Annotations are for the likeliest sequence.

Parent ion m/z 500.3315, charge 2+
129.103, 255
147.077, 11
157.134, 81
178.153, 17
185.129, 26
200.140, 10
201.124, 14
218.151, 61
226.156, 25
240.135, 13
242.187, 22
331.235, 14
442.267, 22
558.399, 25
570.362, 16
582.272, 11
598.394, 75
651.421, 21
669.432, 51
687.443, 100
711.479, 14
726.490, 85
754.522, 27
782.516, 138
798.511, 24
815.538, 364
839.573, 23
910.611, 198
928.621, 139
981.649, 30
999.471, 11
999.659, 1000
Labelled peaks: {"y2 +KA": 218.151, "y3 +I": 331.235, "y5 +KV": 558.399, "y6 +E": 687.443, "y7 +K": 815.538, "y8 +L": 928.621, "b2 +AL": 185.129, "b4 +KE": 442.267, "b5 +K": 570.362, "b6 +V": 669.432, "b7 +I": 782.516, "b8 +K": 910.611, "y2-H2O": 200.140, "y2-NH3": 201.124, "y7-NH3": 798.511, "b6-H2O": 651.421, "a2": 157.134, "a7": 754.522, "precursor": 999.659, "int. LK": 242.187}
Match: ALKEKVIKA (99%)
Mods: none; Theoretical neutral mass: 998.6488 Da; Mass error: -0.4 ppm; Backbone bonds with an ion: 8 of 8; Source protein: S-adenosylmethionine synthase isoform type-2 (MAT2A, P31153); Protein positions: 221-229; Organism: Homo sapiens; Order taken from the database: none

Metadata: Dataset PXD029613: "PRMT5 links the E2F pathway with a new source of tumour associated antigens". Species sampled: Homo sapiens. Experimental condition: strain: HCT116; material: colon cancer cells. The experiment did not involve protease digestion of the sample. The data come from Orbitrap Fusion Lumos.